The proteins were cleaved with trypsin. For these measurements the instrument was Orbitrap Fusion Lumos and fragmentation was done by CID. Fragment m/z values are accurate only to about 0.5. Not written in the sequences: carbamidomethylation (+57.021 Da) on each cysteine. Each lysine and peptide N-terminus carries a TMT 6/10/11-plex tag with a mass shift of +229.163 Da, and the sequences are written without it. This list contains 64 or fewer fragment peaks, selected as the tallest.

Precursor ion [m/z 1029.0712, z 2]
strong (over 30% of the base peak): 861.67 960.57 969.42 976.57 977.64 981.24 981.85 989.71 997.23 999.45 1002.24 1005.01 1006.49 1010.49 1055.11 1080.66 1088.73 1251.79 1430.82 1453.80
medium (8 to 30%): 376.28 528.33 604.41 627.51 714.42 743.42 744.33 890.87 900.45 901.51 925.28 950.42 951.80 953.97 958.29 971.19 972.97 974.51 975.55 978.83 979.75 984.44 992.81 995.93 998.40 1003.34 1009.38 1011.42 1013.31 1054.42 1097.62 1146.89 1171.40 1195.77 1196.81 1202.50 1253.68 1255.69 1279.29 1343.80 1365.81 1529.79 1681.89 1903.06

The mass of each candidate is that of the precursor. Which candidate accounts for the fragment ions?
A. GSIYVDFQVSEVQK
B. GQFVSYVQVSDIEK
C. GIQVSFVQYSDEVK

Answer: C
The b and y ions that match come to 3 for A, 4 for B and 17 for C.

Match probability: 99%
Interpreted peaks: 376.28 y1 +K | 604.41 y3 +EV | 969.42 y6 +YSD | 1097.62 y7 +Q | 1196.81 y8 +V | 1343.80 y9 +F | 1430.82 y10 +S | 1529.79 y11 +V | 528.33 b3 +GIQ | 627.51 b4 +V | 714.42 b5 +S | 861.67 b6 +F | 960.57 b7 +V | 1088.73 b8 +Q | 1251.79 b9 +Y | 1453.80 b11 +SD | 1681.89 b13 +EV